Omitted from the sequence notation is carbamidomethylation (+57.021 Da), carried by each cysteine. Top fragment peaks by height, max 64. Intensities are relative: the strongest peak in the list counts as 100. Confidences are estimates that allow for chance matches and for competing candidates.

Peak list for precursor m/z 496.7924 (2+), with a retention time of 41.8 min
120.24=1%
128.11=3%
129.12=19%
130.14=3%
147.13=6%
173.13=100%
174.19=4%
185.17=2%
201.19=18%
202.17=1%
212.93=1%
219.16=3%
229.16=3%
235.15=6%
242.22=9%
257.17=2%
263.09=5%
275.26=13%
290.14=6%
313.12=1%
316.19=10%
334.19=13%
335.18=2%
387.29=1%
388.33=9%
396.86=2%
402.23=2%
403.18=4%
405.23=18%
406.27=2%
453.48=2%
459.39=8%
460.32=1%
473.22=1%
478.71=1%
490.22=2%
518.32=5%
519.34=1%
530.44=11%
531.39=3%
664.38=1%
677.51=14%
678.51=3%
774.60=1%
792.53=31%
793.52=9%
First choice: SLDFAALKK 0.99
Mods: none | Molecular formula: C46H77N11O13 | Calculated mass: 991.5702 Da | Mass error: +0.0 ppm | Matched intensity: 70% | Bond coverage: 8 of 8 | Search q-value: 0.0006 | From protein: Catalase-peroxidase (katG, A0A8H5ENG7) | Residues: 93-101
Explained peaks:
120.24=1% = n/a
128.11=3% = n/a
129.12=19% = y1-18
130.14=3% = n/a
147.13=6% = y1
173.13=100% = a2
174.19=4% = n/a
185.17=2% = n/a
201.19=18% = b2
202.17=1% = n/a
212.93=1% = n/a
219.16=3% = n/a
229.16=3% = n/a
235.15=6% = n/a
242.22=9% = n/a
257.17=2% = n/a
263.09=5% = n/a
275.26=13% = y2
290.14=6% = n/a
313.12=1% = n/a
316.19=10% = b3
334.19=13% = n/a
335.18=2% = n/a
387.29=1% = n/a
388.33=9% = y3
396.86=2% = n/a
402.23=2% = n/a
403.18=4% = n/a
405.23=18% = n/a
406.27=2% = n/a
453.48=2% = y8^2
459.39=8% = y4
460.32=1% = y4+i
473.22=1% = n/a
478.71=1% = n/a
490.22=2% = n/a
518.32=5% = n/a
519.34=1% = n/a
530.44=11% = y5
531.39=3% = y5+i
664.38=1% = n/a
677.51=14% = y6
678.51=3% = y6+i
774.60=1% = n/a
792.53=31% = y7
793.52=9% = y7+i

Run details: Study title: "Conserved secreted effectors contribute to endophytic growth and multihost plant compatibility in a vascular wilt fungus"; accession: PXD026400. This one is from Fusarium oxysporum f. sp. lycopersici 4287. Apoplastic fluid or culture filtrate concentrated on 3 kDa cutoff Amicon columns, separated by SDS-PAGE, gel pieces excised and in-gel trypsin digested; LC-MS/MS on LTQ Orbitrap Elite. Experimental condition: strain: 4287; extract: secreted proteins, 3 kDa cutoff concentrate, in-gel trypsin digest. Digested with trypsin. Instrument: LTQ Orbitrap Elite. Fragment masses are of low resolution, good to about 0.5 m/z.